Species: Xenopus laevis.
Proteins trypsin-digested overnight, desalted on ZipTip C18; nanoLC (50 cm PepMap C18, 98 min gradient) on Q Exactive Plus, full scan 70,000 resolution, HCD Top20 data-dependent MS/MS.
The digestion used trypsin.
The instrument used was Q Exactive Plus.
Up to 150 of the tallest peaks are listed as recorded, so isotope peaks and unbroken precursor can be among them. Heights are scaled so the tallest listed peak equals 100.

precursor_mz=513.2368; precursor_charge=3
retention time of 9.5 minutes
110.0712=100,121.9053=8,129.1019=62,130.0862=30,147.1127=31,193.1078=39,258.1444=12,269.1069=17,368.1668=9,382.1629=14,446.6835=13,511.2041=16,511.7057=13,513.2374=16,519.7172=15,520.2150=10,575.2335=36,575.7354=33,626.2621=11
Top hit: HMVEEHEEQIEK, 99%
Modified residues: none; Formula: C64H100N18O24S; Mass error: +0.5 ppm; Share of listed intensity explained: 83%; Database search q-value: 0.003; Neutral mass: 1536.689 Da; Order taken from the database: H1-M2, V3-E5, I10-E11
Annotated peaks: 147.1127 y_1 +K, 269.1069 b_2 +HM, 626.2621 b_5 +VEE, 382.1629 b_6++ +H, 446.6835 b_7++ +E, 511.2041 b_8++ +E, 575.2335 b_9++ +Q, 129.1019 y_1-H2O, 130.0862 y_1-NH3, 258.1444 y_2-H2O, 513.2374 precursor+++, 110.0712 imm H, 511.7057 b_8++ isotope, 575.7354 b_9++ isotope